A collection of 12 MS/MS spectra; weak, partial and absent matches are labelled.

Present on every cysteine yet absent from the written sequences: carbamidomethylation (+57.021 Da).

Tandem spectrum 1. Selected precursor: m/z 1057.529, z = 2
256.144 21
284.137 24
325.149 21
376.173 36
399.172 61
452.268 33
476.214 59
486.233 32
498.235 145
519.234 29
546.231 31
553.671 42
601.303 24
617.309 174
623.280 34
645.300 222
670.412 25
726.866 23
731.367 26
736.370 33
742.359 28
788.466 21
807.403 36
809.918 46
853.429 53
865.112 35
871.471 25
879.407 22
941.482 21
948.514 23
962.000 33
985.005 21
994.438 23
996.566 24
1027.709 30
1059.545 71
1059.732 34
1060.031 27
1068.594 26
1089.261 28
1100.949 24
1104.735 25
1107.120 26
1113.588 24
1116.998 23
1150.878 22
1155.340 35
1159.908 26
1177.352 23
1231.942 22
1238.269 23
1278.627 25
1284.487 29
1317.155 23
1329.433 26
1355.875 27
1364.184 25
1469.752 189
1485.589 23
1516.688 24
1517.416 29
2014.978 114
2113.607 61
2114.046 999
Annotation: -
Likeliest peptide: not identified
Precursor neutral mass: 2113.043 Da

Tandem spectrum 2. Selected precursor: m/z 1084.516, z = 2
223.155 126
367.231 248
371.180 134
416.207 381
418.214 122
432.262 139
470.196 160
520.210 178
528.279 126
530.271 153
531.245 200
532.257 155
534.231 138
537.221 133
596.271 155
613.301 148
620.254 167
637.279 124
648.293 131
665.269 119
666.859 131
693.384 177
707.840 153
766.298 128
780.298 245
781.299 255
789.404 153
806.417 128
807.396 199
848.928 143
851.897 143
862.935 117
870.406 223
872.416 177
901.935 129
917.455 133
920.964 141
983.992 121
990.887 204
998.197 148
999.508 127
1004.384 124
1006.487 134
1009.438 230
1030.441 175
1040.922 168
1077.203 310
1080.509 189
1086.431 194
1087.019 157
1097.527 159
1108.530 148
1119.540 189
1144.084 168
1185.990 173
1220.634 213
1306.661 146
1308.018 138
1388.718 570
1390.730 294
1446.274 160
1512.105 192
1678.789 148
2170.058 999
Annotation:
531.245	y(5)
637.279	a(5)
665.269	b(5)
780.298	b(6)
789.404	y(7)-H2O
807.396	y(7)
917.455	y(8)-H2O
1006.487	y(9)
1220.634	y(11)
1388.718	y(13)
Likeliest peptide: EMAFWDPAITAQYLN[+0.9840]SGPR
Probability correct: 0.50
Could also be: EMAFWDPAITAQ[+0.9840]YLNSGPR, probability 0.15
Precursor neutral mass: 2167.017 Da

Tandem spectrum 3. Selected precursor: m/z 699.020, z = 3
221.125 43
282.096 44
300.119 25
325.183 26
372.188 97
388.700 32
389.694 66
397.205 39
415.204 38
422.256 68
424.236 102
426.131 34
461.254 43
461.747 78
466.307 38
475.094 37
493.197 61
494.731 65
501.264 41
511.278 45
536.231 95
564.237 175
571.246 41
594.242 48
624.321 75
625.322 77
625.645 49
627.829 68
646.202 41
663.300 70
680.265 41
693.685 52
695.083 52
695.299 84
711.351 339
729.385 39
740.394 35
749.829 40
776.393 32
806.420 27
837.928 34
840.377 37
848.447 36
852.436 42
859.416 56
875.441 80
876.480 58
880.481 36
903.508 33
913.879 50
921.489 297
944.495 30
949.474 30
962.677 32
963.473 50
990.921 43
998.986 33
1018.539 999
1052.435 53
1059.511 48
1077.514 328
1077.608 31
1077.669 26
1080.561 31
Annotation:
300.119	int SDP
388.700	b(7)++
461.254	y(8)++
493.197	b(4)
501.264	y(9)-NH3++
564.237	b(5)
624.321	y(5)
663.300	b(6)
711.351	y(6)
776.393	b(7)
806.420	y(7)-H2O
921.489	y(8)
944.495	b(9)-H2O
1018.539	y(9)
1059.511	b(10)-H2O
1077.514	b(10)
Likeliest peptide: PEEHAVLVSDPPLSPHTNR
Probability correct: 0.90
Chemical formula: C91H143N27O30; Share of listed intensity explained: 52%; Precursor neutral mass: 2094.038 Da; Order not shown by the fragments: P1-H4, V8-D10, P12-L13, P15-R19

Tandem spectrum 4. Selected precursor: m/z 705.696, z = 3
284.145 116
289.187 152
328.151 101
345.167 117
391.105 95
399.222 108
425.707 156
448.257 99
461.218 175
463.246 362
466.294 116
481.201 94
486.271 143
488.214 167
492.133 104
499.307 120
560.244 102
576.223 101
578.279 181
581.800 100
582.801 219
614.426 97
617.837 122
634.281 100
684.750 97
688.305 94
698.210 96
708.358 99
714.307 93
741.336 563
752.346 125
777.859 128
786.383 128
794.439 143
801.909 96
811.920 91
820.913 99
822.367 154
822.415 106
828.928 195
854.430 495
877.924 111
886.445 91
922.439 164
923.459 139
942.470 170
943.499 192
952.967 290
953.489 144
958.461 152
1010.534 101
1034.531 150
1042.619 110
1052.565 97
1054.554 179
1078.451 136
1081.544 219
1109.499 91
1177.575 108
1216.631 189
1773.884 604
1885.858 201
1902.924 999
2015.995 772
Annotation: -
Likeliest peptide: unknown
Precursor neutral mass: 2114.066 Da

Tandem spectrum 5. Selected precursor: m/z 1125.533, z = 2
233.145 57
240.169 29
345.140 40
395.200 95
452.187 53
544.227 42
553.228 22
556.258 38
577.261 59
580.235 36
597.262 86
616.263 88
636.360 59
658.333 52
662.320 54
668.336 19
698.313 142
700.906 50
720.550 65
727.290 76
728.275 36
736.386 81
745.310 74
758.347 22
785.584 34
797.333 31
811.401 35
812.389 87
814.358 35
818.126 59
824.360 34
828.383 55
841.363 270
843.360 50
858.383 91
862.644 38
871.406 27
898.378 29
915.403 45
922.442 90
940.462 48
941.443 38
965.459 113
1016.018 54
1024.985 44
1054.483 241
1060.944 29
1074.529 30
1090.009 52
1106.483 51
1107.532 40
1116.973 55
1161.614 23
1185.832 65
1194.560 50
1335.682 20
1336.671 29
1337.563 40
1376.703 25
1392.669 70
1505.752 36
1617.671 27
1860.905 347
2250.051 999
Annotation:
395.200	y(3)
580.235	y(5)-NH3
597.262	y(5)
616.263	b(6)
668.336	y(12)++
698.313	y(6)
727.290	b(7)-H2O
728.275	b(7)-NH3
745.310	b(7)
811.401	y(7)
841.363	b(8)-NH3
858.383	b(8)
898.378	b(9)-NH3
915.403	b(9)
922.442	y(8)-NH3
965.459	y(18)-H2O++
1024.985	y(19)++
1054.483	y(9)
1107.532	b(11)-H2O
1392.669	y(13)
1505.752	y(14)
1860.905	y(17)
2250.051	p
Likeliest peptide: SNTSPEELGPLAN[+0.9840]QLTSDYGR
Probability correct: 0.85
Could also be: SNTSPEELGPLANQ[+0.9840]LTSDYGR, probability 0.10
Chemical formula: C94H148N26O38; Share of listed intensity explained: 63%; Precursor neutral mass: 2249.051 Da; Order not shown by the fragments: S1-N2, T3-S4, P5-E6, P10-A12, N13-Q14, S17-D18, Y19-R21

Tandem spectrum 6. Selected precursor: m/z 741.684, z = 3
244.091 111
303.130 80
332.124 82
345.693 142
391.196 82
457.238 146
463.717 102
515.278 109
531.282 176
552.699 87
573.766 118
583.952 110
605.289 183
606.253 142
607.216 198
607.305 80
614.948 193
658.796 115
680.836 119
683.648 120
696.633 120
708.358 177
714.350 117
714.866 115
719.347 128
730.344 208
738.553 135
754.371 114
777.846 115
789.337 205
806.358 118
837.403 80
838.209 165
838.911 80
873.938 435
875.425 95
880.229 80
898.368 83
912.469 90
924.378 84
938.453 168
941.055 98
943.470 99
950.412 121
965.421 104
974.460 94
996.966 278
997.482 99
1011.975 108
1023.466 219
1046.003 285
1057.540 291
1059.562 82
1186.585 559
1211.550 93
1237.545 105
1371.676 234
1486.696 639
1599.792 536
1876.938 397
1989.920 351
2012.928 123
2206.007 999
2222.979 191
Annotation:
606.253	y(5)-H2O
719.347	y(6)-H2O
873.938	b(15)++
938.453	b(16)++
1046.003	b(18)++
1057.540	b(9)
1186.585	b(10)
1371.676	b(12)
1486.696	b(13)
1599.792	b(14)
1989.920	b(17)
Likeliest peptide: YGVKPHDIFEANDLFENTN
Probability correct: 0.99
Chemical formula: C100H143N25O33; Share of listed intensity explained: 33%; Precursor neutral mass: 2222.030 Da; Order not shown by the fragments: Y1-F9, A11-N12

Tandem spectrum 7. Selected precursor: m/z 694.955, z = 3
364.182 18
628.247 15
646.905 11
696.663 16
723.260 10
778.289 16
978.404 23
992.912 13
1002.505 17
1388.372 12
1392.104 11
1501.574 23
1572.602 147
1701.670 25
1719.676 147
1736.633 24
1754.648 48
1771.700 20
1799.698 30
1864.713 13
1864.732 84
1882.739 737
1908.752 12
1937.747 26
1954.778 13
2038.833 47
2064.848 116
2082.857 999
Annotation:
364.182	b(3)
628.247	y(15)+++
778.289	y(13)-NH3++
978.404	y(8)
1501.574	y(12)
1572.602	y(13)
1701.670	y(14)-H2O
1719.676	y(14)
1771.700	a(15)
1799.698	b(15)
1864.732	y(15)-H2O
1882.739	y(15)
2082.857	p
Likeliest peptide: TVYFAEEVQCEGNSFHK + a calcium ion in place of two protons (+37.947 Da) (site open)
Probability correct: 0.40
Precursor neutral mass: 2081.843 Da

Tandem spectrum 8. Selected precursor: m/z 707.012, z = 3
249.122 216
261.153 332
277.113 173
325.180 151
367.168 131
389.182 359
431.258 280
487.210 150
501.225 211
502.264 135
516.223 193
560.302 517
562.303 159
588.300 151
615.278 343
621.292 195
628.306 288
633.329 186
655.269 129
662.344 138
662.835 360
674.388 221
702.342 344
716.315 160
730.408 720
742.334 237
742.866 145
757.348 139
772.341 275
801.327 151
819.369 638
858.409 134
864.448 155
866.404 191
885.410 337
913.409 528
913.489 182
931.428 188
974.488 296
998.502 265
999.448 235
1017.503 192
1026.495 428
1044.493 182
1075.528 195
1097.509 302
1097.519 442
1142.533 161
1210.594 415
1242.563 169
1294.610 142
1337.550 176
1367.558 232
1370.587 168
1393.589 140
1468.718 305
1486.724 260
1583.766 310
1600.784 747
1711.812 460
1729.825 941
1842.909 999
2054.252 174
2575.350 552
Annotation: -
Likeliest peptide: no peptide assigned
Precursor neutral mass: 2118.014 Da

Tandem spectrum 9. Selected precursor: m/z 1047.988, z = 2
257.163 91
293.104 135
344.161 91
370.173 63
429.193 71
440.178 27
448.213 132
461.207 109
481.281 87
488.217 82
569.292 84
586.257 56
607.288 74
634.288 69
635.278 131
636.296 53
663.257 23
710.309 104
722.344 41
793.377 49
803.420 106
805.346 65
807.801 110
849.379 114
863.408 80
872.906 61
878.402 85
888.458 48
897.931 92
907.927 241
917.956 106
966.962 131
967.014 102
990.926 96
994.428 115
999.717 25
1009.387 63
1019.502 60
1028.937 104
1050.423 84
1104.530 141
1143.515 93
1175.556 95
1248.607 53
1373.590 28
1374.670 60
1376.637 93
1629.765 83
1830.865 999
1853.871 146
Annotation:
344.161	b(3)-H2O
370.173	int PSGQ
488.217	b(5)-H2O
634.288	b(6)
722.344	y(15)-H2O++
849.379	b(9)
888.458	y(8)
1104.530	y(10)
1175.556	y(11)
1374.670	y(14)
1629.765	y(17)-NH3
1830.865	y(19)
Likeliest peptide: YTPSGQSGAAASESLFISNHA
Probability correct: 0.90
Chemical formula: C90H135N25O33; Share of listed intensity explained: 36%; Precursor neutral mass: 2093.961 Da; Order not shown by the fragments: Y1-T2, P3-Q6, G8-A9, S12-E13, S14-A21

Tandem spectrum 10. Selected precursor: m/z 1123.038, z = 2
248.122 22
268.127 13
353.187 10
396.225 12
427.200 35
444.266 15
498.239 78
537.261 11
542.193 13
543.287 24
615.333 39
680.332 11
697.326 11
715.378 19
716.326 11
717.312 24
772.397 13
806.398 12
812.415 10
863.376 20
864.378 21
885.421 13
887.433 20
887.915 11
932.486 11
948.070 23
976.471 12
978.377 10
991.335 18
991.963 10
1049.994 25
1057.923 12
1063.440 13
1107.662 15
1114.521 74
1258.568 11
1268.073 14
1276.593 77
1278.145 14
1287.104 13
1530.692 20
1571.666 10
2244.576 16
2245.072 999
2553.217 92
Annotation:
427.200	y(3)
498.239	y(4)
543.287	b(5)
715.378	b(7)
772.397	b(8)
863.376	y(6)
864.378	y(6) iso1
887.433	b(9)
976.471	y(7)
991.963	y(18)-H2O++
1114.521	p-NH3++
1530.692	y(13)
2245.072	p
Likeliest peptide: FPQVAATGDGPDIIFW[+31.9898]AHDR
Probability correct: 0.40
Precursor neutral mass: 2244.061 Da

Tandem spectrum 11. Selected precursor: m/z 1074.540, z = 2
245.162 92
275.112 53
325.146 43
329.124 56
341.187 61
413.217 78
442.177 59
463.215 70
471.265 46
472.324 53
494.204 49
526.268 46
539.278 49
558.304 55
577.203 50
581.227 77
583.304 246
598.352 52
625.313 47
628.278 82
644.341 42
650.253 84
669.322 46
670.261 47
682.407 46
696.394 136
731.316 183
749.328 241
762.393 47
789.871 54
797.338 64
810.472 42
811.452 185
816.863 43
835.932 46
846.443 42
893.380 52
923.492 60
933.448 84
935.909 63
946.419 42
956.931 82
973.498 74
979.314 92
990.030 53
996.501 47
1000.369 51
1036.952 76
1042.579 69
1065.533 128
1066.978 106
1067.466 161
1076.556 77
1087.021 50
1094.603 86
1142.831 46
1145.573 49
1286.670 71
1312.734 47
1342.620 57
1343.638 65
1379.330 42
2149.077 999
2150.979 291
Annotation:
329.124	b(3)
583.304	y(5)-H2O
650.253	b(6)
696.394	y(6)-H2O
731.316	b(7)-H2O
749.328	b(7)
811.452	y(7)
933.448	b(9)
1065.533	p-H2O++
1286.670	y(11)
Likeliest peptide: PACYGTVLAEFQPLVEEPK
Probability correct: 0.80
Precursor neutral mass: 2147.065 Da

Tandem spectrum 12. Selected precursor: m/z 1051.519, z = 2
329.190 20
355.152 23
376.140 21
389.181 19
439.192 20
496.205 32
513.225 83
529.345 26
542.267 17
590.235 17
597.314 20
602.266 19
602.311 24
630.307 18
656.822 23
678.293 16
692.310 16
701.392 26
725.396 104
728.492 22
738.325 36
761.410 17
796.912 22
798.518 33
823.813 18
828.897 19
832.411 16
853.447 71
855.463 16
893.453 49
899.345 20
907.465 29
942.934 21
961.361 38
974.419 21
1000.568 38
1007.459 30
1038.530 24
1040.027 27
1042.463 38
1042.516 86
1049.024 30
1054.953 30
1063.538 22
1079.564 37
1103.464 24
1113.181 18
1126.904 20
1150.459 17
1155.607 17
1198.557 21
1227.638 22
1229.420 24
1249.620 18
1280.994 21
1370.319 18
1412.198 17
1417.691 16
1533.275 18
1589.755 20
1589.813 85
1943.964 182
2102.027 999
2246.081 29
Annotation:
496.205	b(5)-NH3
513.225	b(5)
529.345	y(4)
798.518	y(7)
1000.568	y(9)
1042.516	p-H2O++
1589.813	y(14)
1943.964	y(17)
2102.027	p
Likeliest peptide: GTPEQPQCGFSN[+0.9840]AVVQILR
Probability correct: 0.55
Could also be: GTPEQPQ[+0.9840]CGFSNAVVQILR, probability 0.05
Precursor neutral mass: 2101.023 Da

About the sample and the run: The biological source of the sample is Mus musculus. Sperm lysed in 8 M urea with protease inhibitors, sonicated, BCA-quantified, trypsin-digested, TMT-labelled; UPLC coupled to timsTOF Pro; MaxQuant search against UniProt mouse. The proteins underwent trypsin digestion. Instrument used: timsTOF Pro. Peaks come from MaxQuant's processed lists, in which most multiply charged fragments are given as 1+.